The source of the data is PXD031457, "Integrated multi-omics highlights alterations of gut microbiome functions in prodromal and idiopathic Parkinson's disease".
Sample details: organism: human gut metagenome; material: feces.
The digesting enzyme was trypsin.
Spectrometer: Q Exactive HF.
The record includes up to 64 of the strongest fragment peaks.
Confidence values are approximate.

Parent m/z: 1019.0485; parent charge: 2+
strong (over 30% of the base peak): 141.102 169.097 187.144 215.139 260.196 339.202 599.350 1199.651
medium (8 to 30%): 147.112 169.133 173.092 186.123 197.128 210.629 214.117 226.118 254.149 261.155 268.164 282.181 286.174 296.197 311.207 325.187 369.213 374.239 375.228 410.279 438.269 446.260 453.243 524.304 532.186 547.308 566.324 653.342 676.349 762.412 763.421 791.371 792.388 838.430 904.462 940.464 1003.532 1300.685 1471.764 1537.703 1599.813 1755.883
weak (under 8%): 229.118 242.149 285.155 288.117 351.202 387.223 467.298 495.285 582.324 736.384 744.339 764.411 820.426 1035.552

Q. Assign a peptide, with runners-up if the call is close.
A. PAIGVGAGNTPVVIDETADIK 99%

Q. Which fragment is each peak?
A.
ion	m/z
a2+	141.10
y1+	147.11
b2+	169.10
internal PV-CO	169.13
internal TA	173.09
internal PV	197.13
internal GVG	214.12
internal ID	229.12
internal AIG	242.15
y2+	260.20
b3+	282.18
internal GVGA	285.16
internal TAD	288.12
internal PVV	296.20
a4+	311.21
b4+	339.20
y3+	375.23
b5+	438.27
y4+	446.26
a6+	467.30
b6+	495.29
internal PVVID	524.30
y5+	547.31
b7+	566.32
y6+	676.35
y14++	736.38
y7+	791.37
b10-H2O+	820.43
b10+	838.43
y8+	904.46
y9+	1003.53
y11+	1199.65
y12+	1300.69
y14+	1471.76
y16+	1599.81
y18+	1755.88

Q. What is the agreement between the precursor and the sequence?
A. The m/z calculates to 1019.0468, so the error is +1.7 ppm.

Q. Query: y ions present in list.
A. y1, y2, y3, y4, y5, y6, y7, y8, y9, y11, y12, y14, y16 and y18.